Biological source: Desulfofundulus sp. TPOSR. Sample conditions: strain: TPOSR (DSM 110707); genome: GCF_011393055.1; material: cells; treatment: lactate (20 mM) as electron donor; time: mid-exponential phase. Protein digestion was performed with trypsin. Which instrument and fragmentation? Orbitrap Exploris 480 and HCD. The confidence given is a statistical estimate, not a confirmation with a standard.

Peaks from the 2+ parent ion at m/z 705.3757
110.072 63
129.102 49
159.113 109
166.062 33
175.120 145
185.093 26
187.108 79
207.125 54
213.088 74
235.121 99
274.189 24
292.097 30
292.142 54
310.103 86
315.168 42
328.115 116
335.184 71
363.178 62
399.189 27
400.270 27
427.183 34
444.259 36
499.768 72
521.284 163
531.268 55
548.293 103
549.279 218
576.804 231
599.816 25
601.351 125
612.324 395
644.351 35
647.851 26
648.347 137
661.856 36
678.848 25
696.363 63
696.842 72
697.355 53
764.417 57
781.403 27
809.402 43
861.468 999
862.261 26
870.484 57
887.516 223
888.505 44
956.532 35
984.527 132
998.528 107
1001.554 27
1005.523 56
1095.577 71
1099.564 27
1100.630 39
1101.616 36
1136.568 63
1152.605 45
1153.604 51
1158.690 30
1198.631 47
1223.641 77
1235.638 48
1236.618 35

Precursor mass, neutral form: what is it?
It comes to 1408.737 Da, via (m/z − 1.00728) × 2.

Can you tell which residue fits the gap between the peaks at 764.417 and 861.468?
Observed difference: 97.051. Matching residue: proline (P). Residue mass: 97.053.

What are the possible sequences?
SVAGPHPYPVMVR [99%]

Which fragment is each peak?
110.072 immonium H | 159.113 a2 | 175.120 y1 | 187.108 b2 | 207.125 int(PH-28) | 235.121 int(PH) | 274.189 y2 | 292.142 int(GPH) | 315.168 b4 | 363.178 int(AGPH) | 499.768 y8^2 | 521.284 a6 | 531.268 b6-18 | 548.293 y9^2 | 549.279 b6 | 576.804 y10^2 | 601.351 y5 | 612.324 y11^2 | 661.856 y12^2 | 696.363 precursor-18^2 | 764.417 y6 | 781.403 a8 | 809.402 b8 | 861.468 y7 | 998.528 y8 | 1005.523 b10 | 1095.577 y9 | 1136.568 b11 | 1152.605 y10 | 1153.604 y10 13C | 1223.641 y11 | 1235.638 b12

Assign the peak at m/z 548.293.
Peak m/z 548.293 -> y9^2: the last 9 residues (PHPYPVMVR), charge 2+.

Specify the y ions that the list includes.
y1, y2, y5, y6, y7, y8, y9, y10, y11 and y12.

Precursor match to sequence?
m/z (calc) = 705.3715; error = +5.9 ppm.